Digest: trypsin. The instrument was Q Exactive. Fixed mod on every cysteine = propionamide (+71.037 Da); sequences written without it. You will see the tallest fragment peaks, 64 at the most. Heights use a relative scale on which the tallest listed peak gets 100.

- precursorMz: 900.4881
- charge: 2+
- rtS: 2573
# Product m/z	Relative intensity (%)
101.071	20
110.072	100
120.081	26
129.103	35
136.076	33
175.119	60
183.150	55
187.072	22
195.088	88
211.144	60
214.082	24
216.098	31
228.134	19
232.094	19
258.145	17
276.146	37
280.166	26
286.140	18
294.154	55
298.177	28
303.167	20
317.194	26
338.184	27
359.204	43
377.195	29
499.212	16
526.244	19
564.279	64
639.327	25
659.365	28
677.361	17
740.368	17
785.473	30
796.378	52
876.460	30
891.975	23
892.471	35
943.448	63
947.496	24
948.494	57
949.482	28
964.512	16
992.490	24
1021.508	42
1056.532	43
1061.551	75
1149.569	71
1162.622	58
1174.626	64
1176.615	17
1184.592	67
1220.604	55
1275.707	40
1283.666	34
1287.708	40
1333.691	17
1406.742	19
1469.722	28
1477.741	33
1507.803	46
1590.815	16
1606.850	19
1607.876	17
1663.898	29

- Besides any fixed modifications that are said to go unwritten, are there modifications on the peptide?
  Nope.

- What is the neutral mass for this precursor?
  Neutral mass: 1798.962 Da; formula: (m/z − 1.00728) × 2.

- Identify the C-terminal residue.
  Arginine, i.e. R.

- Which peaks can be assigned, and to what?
  175.119 y1 +R, 338.184 y2 +Y, 564.279 y4 +PE, 677.361 y5 +I, 876.460 y7 +AQ, 947.496 y8 +A, 1174.626 y10 +LN, 1287.708 y11 +I, 216.098 b2 +TN, 891.975 prec-17^2, 280.166 int(PSL-18), 298.177 int(PSL), 101.071 immonium Q, 136.076 immonium Y, 892.471 prec-17^2 M+1

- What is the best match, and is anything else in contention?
  TNPSLILNAAQIPEYR
Certainty: 99%